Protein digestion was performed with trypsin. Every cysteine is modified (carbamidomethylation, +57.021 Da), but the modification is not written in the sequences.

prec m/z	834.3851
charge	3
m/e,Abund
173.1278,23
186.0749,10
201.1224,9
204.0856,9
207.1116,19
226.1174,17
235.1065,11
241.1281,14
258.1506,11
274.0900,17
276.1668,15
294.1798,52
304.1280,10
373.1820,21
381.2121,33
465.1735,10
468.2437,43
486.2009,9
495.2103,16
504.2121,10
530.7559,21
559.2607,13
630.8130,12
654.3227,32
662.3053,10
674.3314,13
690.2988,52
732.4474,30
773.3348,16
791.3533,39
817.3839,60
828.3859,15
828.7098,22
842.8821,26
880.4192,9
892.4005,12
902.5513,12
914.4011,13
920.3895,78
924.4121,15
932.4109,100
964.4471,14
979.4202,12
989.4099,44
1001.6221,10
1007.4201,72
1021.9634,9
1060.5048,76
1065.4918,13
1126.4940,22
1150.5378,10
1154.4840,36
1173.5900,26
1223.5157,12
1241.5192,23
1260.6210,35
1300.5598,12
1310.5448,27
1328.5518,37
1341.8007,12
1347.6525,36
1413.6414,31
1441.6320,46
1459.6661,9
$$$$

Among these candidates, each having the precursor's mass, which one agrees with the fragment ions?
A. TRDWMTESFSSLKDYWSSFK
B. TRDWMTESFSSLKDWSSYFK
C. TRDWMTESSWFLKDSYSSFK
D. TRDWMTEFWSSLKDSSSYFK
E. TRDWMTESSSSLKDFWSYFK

A (TRDWMTESFSSLKDYWSSFK).

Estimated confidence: 99%
Fragment annotation: 173.1278 -> int. SL-CO, 201.1224 -> int. SL, 207.1116 -> int. SF-CO, 235.1065 -> int. SF, 241.1281 -> b2-NH3+, 276.1668 -> y2-H2O+, 294.1798 -> y2+, 373.1820 -> b3+, 381.2121 -> y3+, 465.1735 -> int. DYW, 468.2437 -> y4+, 495.2103 -> b8-H2O++, 504.2121 -> b8++, 530.7559 -> y8++, 559.2607 -> b4+, 630.8130 -> y10++, 654.3227 -> y5+, 662.3053 -> a5+, 674.3314 -> y11++, 690.2988 -> b5+, 773.3348 -> b6-H2O+, 791.3533 -> b6+, 817.3839 -> y6+, 828.3859 -> p-H2O+++, 828.7098 -> p-NH3+++, 842.8821 -> b14++, 892.4005 -> a7+, 914.4011 -> y7-H2O+, 920.3895 -> b7+, 924.4121 -> b15++, 932.4109 -> y7+, 979.4202 -> a8+, 989.4099 -> b8-H2O+, 1007.4201 -> b8+, 1060.5048 -> y8+, 1126.4940 -> a9+, 1154.4840 -> b9+, 1173.5900 -> y9+, 1223.5157 -> b10-H2O+, 1241.5192 -> b10+, 1260.6210 -> y10+, 1300.5598 -> a11+, 1310.5448 -> b11-H2O+, 1328.5518 -> b11+, 1347.6525 -> y11+, 1413.6414 -> a12+, 1441.6320 -> b12+